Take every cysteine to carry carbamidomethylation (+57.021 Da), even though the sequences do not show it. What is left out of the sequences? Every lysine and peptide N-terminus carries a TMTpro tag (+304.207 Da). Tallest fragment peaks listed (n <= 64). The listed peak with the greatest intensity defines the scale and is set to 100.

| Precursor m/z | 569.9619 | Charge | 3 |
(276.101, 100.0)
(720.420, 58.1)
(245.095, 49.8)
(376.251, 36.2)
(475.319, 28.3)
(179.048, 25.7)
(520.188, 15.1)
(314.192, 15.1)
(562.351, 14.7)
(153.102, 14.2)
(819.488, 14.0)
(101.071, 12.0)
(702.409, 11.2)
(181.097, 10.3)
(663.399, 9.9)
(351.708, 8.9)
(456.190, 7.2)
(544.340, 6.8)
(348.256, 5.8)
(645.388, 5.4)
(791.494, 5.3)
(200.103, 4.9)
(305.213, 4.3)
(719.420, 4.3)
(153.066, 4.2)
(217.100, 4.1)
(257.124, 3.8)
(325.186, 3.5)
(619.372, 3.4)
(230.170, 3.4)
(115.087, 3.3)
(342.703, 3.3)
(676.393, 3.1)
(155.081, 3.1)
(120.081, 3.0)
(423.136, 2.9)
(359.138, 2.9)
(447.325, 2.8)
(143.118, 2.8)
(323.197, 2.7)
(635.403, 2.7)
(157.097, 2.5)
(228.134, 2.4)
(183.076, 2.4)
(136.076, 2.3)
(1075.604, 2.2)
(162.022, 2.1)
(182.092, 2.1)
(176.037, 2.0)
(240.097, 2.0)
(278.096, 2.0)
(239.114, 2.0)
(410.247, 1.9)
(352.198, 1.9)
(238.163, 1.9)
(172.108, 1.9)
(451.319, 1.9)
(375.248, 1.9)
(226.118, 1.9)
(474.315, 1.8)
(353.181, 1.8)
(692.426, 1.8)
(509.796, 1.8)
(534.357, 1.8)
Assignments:
| m/z | ion |
|---|---|
| 179.048 | y1 +C |
| 276.101 | y2 +P |
| 423.136 | y3 +M(+15.99) |
| 520.188 | y4 +P |
| 376.251 | b1 +A |
| 475.319 | b2 +V |
| 562.351 | b3 +S |
| 663.399 | b4 +T |
| 720.420 | b5 +G |
| 819.488 | b6 +V |
| 1075.604 | b9 +QAG |
| 359.138 | y3-CH4SO |
| 456.190 | y4-CH4SO |
| 544.340 | b3-H2O |
| 645.388 | b4-H2O |
| 702.409 | b5-H2O |
| 348.256 | a1 |
| 447.325 | a2 |
| 534.357 | a3 |
| 635.403 | a4 |
| 692.426 | a5 |
| 791.494 | a6 |
| 157.097 | int(GV) |
| 172.108 | int(QA-CO) |
| 200.103 | int(QA) |
| 217.100 | int(PM(+15.99)-CO) |
| 228.134 | int(VQ) |
| 245.095 | int(PM(+15.99)) |
| 257.124 | int(QAG) |
| 101.071 | Imm-Q |
| 305.213 | whole tag |
Rank 1: AVSTGVQAGIPM(+15.99)PC (0.99)
Chemical formula: C66[13C]7H123N17[15N]2O23S2
Precursor mass error: -1.0 ppm
Backbone bonds with an ion: 11 of 13
Organism: Homo sapiens
Specificity: one end was not made by the enzyme
Residues whose order the peaks leave open: Q7-G9

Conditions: Organism of origin: Homo sapiens. Conditions of this sample: strain: PC3; fraction: 8. Peptides were generated by digestion with trypsin. Spectra were recorded on Q Exactive using HCD fragmentation.